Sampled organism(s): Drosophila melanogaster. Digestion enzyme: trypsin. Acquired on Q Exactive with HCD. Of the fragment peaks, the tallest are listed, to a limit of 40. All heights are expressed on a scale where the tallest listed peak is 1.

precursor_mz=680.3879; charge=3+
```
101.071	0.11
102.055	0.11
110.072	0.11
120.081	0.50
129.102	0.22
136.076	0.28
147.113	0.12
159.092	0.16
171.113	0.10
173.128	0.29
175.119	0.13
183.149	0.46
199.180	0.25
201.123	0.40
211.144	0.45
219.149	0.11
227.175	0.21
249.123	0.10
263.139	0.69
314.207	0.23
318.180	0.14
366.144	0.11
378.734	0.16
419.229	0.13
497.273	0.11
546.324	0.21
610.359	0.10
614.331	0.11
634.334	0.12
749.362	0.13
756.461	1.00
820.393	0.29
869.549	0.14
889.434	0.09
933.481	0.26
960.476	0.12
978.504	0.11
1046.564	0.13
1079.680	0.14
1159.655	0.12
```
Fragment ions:
147.113 → y1 +K
546.324 → y5
756.461 → y7 +PI
378.734 → y7++
869.549 → y8 +I
1079.680 → y10 +PI
889.434 → b9
960.476 → b10 +A
129.102 → y1-H2O
614.331 → b6-H2O
219.149 → a2
497.273 → int(PISAQ)
610.359 → int(PISAQL)
101.071 → imm. Q
102.055 → imm. E
120.081 → imm. F
Proposed peptide: FVQGTVAEGAPIIPISAQLK, probable, 90%
Explained intensity: 38%
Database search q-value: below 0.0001
Protein: Eukaryotic translation initiation factor 2 subunit 3 (eIF2gamma, Q24208)
Protein's organism: Drosophila melanogaster